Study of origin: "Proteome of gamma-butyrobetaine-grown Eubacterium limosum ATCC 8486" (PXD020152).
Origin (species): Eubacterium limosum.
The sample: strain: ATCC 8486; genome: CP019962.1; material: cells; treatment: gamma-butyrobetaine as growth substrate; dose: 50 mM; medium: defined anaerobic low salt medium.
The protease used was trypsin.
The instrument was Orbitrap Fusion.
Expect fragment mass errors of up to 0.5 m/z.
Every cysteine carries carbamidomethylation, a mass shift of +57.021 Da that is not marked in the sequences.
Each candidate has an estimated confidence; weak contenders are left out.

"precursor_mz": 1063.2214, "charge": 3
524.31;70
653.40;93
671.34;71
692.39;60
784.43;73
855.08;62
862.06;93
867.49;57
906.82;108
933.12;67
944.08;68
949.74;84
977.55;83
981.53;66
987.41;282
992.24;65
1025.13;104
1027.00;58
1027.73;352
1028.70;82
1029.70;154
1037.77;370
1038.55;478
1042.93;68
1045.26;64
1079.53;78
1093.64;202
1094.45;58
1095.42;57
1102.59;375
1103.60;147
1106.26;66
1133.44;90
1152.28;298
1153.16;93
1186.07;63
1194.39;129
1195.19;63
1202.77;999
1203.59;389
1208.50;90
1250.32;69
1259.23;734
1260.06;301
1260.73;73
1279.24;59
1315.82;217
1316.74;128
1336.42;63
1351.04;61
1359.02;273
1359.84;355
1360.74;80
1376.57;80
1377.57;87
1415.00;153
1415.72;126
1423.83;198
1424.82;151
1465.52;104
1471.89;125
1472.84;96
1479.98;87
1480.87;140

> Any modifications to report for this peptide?
Negative.

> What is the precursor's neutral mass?
With 1.00728 as the proton mass, (m/z − 1.00728) × 3 = 3186.642 Da.

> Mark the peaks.
b6-H2O+ (653.40); b6+ (671.34); b7+ (784.43); y14++ (855.08); b15++ (862.06); b8-H2O+ (867.49); y23+++ (906.82); y15++ (933.12); y24+++ (949.74); y8+ (977.55); y25+++ (987.41); y26+++ (1025.13); y17++ (1037.77); y18-H2O++ (1093.64); y18++ (1102.59); b19++ (1106.26); y19++ (1152.28); y20++ (1202.77); y21-H2O++ (1250.32); y21++ (1259.23); y22++ (1315.82); y23++ (1359.02); b24++ or y24-H2O++ (1415.00); y24++ (1423.83); y12+ (1465.52); b25++ (1471.89); b13+ (1479.98)

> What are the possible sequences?
DILESLITVEPLRKDEETEENFNINVK, 0.99

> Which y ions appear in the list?
y8, y12, y14, y15, y17, y18, y19, y20, y21, y22, y23, y24, y25 and y26.